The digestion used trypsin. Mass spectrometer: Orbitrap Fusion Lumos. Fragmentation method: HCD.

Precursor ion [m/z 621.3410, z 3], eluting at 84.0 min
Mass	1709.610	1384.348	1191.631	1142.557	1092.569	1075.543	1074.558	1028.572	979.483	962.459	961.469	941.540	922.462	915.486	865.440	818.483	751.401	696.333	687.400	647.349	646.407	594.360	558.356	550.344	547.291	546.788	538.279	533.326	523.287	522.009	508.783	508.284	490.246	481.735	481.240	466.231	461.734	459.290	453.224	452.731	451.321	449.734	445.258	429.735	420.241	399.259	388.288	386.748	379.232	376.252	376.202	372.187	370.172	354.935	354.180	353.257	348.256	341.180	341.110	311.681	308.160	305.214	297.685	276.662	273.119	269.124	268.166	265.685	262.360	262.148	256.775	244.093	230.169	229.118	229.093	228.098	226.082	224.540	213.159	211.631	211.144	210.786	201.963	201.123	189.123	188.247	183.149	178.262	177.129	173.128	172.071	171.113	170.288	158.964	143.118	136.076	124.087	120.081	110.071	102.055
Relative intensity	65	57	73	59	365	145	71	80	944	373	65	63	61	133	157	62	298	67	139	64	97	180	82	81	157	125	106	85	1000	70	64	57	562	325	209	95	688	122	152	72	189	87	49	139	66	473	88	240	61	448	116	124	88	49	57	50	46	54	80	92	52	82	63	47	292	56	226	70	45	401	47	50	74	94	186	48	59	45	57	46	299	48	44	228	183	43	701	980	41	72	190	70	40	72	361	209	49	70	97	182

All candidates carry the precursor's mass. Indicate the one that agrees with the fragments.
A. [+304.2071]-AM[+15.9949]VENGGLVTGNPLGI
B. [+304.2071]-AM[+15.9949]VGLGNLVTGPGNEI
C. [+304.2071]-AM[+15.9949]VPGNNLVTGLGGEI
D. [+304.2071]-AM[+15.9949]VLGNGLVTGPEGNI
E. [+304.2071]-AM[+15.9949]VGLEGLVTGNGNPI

A, which is [+304.2071]-AM[+15.9949]VENGGLVTGNPLGI.

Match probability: 0.99
Labelled peaks: y2 189.123 | y4 399.259 | b1 376.252 | b2 523.287 | b4 751.401 | b5 865.440 | b6 922.462 | b7 979.483 | b8 1092.569 | b9 1191.631 | y2-H2O 171.113 | b2-CH4SO 459.290 | b3-CH4SO 558.356 | b4-CH4SO 687.400 | b7-CH4SO 915.486 | b7-H2O 961.469 | b7-NH3 962.459 | b8-CH4SO 1028.572 | b8-H2O 1074.558 | b8-NH3 1075.543 | a1 348.256 | a3 594.360 | NGG internal 229.093 | PLG internal 268.166 | GNP internal 269.124 | TGN internal 273.119 | TGNP internal 370.172 | VTGN internal 372.187 | immonium E 102.055 | cleaved tag 305.214